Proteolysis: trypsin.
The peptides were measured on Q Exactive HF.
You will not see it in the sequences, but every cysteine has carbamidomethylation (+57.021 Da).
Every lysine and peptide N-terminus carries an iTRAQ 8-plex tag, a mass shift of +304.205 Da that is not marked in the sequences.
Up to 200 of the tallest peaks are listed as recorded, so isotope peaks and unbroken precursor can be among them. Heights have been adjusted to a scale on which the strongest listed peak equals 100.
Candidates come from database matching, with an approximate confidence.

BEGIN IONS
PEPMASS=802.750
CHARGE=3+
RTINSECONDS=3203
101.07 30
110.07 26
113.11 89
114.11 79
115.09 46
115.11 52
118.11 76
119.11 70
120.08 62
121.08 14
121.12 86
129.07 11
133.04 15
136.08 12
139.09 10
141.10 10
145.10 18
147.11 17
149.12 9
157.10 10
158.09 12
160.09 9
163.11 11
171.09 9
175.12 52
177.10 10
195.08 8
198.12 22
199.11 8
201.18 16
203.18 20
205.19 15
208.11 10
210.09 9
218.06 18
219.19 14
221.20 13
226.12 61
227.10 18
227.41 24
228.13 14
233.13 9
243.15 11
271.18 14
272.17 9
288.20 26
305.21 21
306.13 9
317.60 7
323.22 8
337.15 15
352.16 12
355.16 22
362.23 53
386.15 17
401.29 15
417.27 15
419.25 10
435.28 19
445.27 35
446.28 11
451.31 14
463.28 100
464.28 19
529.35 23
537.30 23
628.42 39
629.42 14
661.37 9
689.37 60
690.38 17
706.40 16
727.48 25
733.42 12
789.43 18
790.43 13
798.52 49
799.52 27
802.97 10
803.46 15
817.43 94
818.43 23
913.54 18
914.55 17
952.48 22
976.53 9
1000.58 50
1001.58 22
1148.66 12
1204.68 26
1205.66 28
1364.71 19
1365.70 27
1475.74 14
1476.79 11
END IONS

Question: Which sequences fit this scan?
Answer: GTPEQPQCGFSN[+0.9840]AVVQILR (99%)

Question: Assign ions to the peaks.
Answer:
immonium Q 101.07
tag reporter 113.11
tag reporter 114.11
tag reporter 115.11
tag reporter 118.11
tag reporter 119.11
tag reporter 121.12
immonium C(cam) 133.04
y1-NH3 158.09
y1 175.12
int QP-CO 198.12
int TP 199.11
int CG 218.06
int QP 226.12
int PE 227.10
int VQ 228.13
y2-NH3 271.18
y2 288.20
int PEQ-H2O 337.15
int PEQ 355.16
b1 362.23
int PQC 386.15
y3 401.29
a2 435.28
b2-H2O 445.27
b2 463.28
b2 13C 464.28
y4 529.35
y5 628.42
y5 13C 629.42
b4 689.37
y6 727.48
y7 798.52
y7 13C 799.52
b5 817.43
b5 13C 818.43
y8 913.54
y8 13C 914.55
y9 1000.58
y9 13C 1001.58
y11 1204.68
y12 1364.71
y13-NH3 1475.74